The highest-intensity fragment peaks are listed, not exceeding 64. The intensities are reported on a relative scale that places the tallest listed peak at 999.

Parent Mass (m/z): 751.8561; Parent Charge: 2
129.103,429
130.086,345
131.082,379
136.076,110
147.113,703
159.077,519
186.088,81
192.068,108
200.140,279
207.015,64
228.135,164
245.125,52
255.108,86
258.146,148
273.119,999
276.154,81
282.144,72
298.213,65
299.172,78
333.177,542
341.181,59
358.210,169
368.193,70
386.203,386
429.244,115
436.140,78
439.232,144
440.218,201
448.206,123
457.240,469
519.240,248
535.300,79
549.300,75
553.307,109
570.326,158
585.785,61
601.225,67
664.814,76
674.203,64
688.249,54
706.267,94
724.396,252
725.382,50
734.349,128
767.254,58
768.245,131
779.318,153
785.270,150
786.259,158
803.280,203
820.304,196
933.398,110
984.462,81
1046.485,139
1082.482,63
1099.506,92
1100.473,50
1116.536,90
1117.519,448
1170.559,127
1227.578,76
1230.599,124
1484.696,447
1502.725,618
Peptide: unknown
Measured neutral mass: 1501.698 Da

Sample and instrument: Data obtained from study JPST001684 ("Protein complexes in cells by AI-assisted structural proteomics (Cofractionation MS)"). Sample: Bacillus subtilis subsp. subtilis str. 168. The sample: strain: 168. Cleaved with trypsin. The data come from Q Exactive.